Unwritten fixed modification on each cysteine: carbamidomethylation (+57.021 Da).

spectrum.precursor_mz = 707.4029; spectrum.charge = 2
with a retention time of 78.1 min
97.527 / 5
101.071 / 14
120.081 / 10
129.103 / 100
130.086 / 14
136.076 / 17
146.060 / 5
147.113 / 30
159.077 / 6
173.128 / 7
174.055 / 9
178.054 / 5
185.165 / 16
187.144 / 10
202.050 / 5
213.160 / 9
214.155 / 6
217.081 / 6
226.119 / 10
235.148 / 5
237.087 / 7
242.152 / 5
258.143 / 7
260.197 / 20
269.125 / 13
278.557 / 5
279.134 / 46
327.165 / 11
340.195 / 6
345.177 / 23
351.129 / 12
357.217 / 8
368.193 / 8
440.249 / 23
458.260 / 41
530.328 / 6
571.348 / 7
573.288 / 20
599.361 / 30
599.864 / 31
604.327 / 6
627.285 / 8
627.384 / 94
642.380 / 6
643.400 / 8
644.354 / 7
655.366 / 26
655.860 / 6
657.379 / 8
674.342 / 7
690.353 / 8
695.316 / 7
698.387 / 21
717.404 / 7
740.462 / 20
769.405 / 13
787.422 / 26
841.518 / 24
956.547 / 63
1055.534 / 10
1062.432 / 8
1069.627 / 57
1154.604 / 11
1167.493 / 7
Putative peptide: TDKLDTLPGNVIK, very high
Mods: none
Precursor mass error: +2.7 ppm
Source protein: ATP-dependent RNA helicase DBP6 (DBP6, P53734)
Protein positions: 364-376
Neutral mass: 1412.791 Da
Stretches of unproven order: T1-D2, G9-N10
Peaks accounted for: 129.103: y_1-H2O | 130.086: y_1-NH3 | 147.113: y_1 | 185.165: VI-CO internal | 213.160: VI internal | 217.081: b_2 | 260.197: y_2 | 269.125: PGN internal | 327.165: b_3-H2O | 345.177: b_3 | 368.193: PGNV internal | 440.249: b_4-H2O | 458.260: b_4 | 530.328: y_5 | 573.288: b_5 | 599.361: y_11 2+ | 599.864: y_11 2+ isotope | 627.384: y_6 | 674.342: b_6 | 698.387: precursor-H2O 2+ | 740.462: y_7 | 769.405: b_7-H2O | 787.422: b_7 | 841.518: y_8 | 956.547: y_9 | 1055.534: b_10 | 1069.627: y_10 | 1154.604: b_11

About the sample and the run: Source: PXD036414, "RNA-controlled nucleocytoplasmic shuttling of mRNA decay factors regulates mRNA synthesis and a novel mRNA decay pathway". The sample was sourced from Saccharomyces cerevisiae. Experimental condition: treatment: anti-FLAG pull-down (bait Xrn1-FLAG); extract: SDS-PAGE in-gel tryptic digest. Cleaved with trypsin. Instrument used: Q Exactive. Fragmentation used: HCD.